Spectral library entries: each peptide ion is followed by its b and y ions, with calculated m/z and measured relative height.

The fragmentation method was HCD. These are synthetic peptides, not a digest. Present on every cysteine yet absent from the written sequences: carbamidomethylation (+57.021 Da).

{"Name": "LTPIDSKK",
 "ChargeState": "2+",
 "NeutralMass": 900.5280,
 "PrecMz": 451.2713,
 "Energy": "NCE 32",
 "mz": [147.113, 215.139, 275.208, 344.205, 362.240, 394.729, 477.267, 590.351, 687.404, 788.451],
 "ab": [88, 25, 5, 81, 11, 7, 24, 21, 100, 52],
 "ann": ["y1", "b2", "y2", "y6^2", "y3", "y7^2", "y4", "y5", "y6", "y7"]}

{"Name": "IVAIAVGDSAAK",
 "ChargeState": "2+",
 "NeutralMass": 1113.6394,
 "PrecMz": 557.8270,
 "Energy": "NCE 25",
 "mz": [147.113, 213.160, 218.150, 284.197, 289.187, 324.172, 359.690, 376.219, 397.281, 416.232, 451.751, 468.318, 491.246, 501.285, 548.267, 567.386, 624.408, 647.336, 718.373, 739.435, 826.467, 831.457, 897.504, 902.494, 968.541, 1001.563],
 "ab": [2, 84, 2, 71, 1, 1, 1, 5, 16, 2, 4, 13, 4, 2, 39, 5, 1, 36, 80, 1, 1, 27, 1, 100, 1, 6],
 "ann": ["y1", "b2", "y2", "b3", "y3", "y7^2", "y8^2", "y4", "b4", "y9^2", "y10^2", "b5", "y5", "y11^2", "y6", "b6", "b7", "y7", "y8", "b8", "b9", "y9", "b10", "y10", "b11", "y11"]}

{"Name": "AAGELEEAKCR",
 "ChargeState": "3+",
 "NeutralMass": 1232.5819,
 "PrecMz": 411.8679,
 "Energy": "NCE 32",
 "mz": [143.081, 175.119, 200.103, 232.126, 267.644, 329.146, 332.166, 335.150, 396.687, 453.229, 463.245, 517.750, 534.282, 546.261, 581.780, 663.324, 792.367, 905.451, 1034.494],
 "ab": [40, 13, 4, 1, 6, 1, 6, 26, 22, 56, 25, 11, 63, 63, 18, 91, 100, 42, 1],
 "ann": ["b2", "y1", "b3", "y3^2", "y4^2", "b4", "y5^2", "y2", "y6^2", "y7^2", "y3", "y8^2", "y4", "y9^2", "y10^2", "y5", "y6", "y7", "y8"]}

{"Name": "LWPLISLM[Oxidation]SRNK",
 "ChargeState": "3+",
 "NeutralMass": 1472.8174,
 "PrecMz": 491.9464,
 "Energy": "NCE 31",
 "mz": [147.113, 300.171, 426.224, 482.766, 504.289, 539.308, 587.834, 651.324, 664.363, 764.408, 851.440, 964.524],
 "ab": [14, 21, 5, 22, 4, 17, 100, 5, 5, 10, 23, 20],
 "ann": ["y1", "b2", "y7^2", "y8^2", "y4", "y9^2", "y10^2", "y5", "b11^2", "y6", "y7", "y8"]}

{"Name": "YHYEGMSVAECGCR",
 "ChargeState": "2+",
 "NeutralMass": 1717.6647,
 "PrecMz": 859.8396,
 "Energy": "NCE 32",
 "mz": [175.119, 301.130, 392.171, 464.193, 552.202, 593.235, 650.257, 681.244, 752.281, 778.308, 781.297, 851.350, 868.329, 938.382, 1069.422, 1126.444, 1255.486, 1418.550],
 "ab": [5, 100, 2, 25, 10, 3, 3, 4, 10, 9, 3, 7, 1, 15, 6, 27, 30, 55],
 "ann": ["y1", "b2", "y3", "b3", "y4", "b4", "b5", "y5", "y6", "y13^2", "b6", "y7", "b7", "y8", "y9", "y10", "y11", "y12"]}

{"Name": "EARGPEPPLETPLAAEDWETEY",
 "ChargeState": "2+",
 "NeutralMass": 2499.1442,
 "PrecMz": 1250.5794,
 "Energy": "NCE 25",
 "mz": [182.081, 201.087, 311.124, 357.188, 412.171, 414.210, 511.262, 541.214, 589.296, 637.822, 640.305, 694.364, 727.293, 729.883, 737.358, 765.402, 829.923, 834.410, 842.320, 887.436, 947.495, 980.476, 1042.400, 1044.997, 1076.537, 1095.521, 1113.437, 1160.042, 1177.585, 1226.521, 1274.638, 1323.574, 1387.722, 1424.622, 1458.759, 1529.796, 1553.664, 1658.838, 1763.801, 1773.865, 1860.854, 1959.945],
 "ab": [3, 1, 3, 12, 13, 4, 4, 6, 1, 1, 100, 2, 7, 6, 7, 6, 4, 1, 1, 7, 13, 10, 4, 15, 30, 9, 3, 8, 49, 1, 1, 18, 13, 4, 18, 11, 1, 7, 1, 6, 8, 2],
 "ann": ["y1", "b2", "y2", "b3", "y3", "b4", "b5", "y4", "b11^2", "b12^2", "b6", "b13^2", "y5", "b14^2", "b7", "b15^2", "b16^2", "b8", "y6", "b17^2", "b9", "b18^2", "y8", "b19^2", "b10", "b20^2", "y9", "b21^2", "b11", "y10", "b12", "y11", "b13", "y12", "b14", "b15", "y13", "b16", "y15", "b17", "y16", "b18"]}

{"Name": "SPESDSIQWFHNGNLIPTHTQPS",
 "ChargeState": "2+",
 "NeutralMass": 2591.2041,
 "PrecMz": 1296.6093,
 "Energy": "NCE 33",
 "mz": [185.092, 203.103, 314.135, 516.194, 569.268, 603.226, 670.315, 716.310, 767.368, 800.345, 844.368, 880.452, 1030.448, 1039.016, 1131.532, 1140.046, 1164.601, 1177.516, 1278.644, 1314.575, 1415.703, 1428.618, 1562.771, 1599.682, 1712.766, 1825.850],
 "ab": [10, 23, 16, 19, 26, 15, 12, 9, 100, 7, 20, 12, 19, 12, 13, 9, 11, 18, 18, 16, 18, 7, 13, 8, 13, 27],
 "ann": ["b2", "y2", "b3", "b5", "y5", "b6", "y6", "b7", "y7", "b14^2", "b8", "y8", "b9", "y18^2", "b20^2", "y20^2", "y11", "b10", "y12", "b11", "y13", "b12", "y14", "b14", "b15", "b16"]}

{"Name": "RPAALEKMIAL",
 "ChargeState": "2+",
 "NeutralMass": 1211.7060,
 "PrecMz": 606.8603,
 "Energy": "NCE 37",
 "mz": [132.102, 203.139, 383.732, 449.252, 505.794, 509.319, 638.362, 766.457, 897.497],
 "ab": [19, 24, 16, 48, 21, 20, 100, 82, 44],
 "ann": ["y1", "y2", "b7^2", "b8^2", "b9^2", "b5", "b6", "b7", "b8"]}

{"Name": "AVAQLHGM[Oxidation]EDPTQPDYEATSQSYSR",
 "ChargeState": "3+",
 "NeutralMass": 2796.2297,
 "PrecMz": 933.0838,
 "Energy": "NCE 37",
 "mz": [171.113, 175.119, 242.150, 262.151, 370.208, 425.214, 483.293, 512.246, 534.743, 583.269, 620.352, 633.793, 640.305, 677.373, 702.307, 727.337, 824.408, 828.385, 899.422, 953.451, 1028.464, 1068.478, 1079.473, 1191.528, 1266.578, 1306.555, 1394.637, 1403.607, 1531.666],
 "ab": [44, 17, 8, 10, 10, 9, 8, 22, 6, 2, 28, 2, 14, 14, 7, 40, 8, 54, 86, 10, 39, 62, 2, 46, 6, 25, 9, 100, 3],
 "ann": ["b2", "y1", "b3", "y2", "b4", "y3", "b5", "y4", "b10^2", "b11^2", "b6", "b12^2", "y5", "b7", "y12^2", "y6", "b8", "y7", "y8", "b9", "y9", "b10", "b20^2", "y10", "b12", "y11", "b13", "y12", "y13"]}

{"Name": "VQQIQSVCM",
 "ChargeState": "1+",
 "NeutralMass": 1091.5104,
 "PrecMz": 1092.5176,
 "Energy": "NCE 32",
 "mz": [228.134, 310.089, 356.193, 409.157, 469.277, 496.189, 597.336, 624.248, 684.367, 783.436],
 "ab": [50, 29, 100, 5, 25, 2, 4, 4, 6, 3],
 "ann": ["b2", "y2", "b3", "y3", "b4", "y4", "b5", "y5", "b6", "b7"]}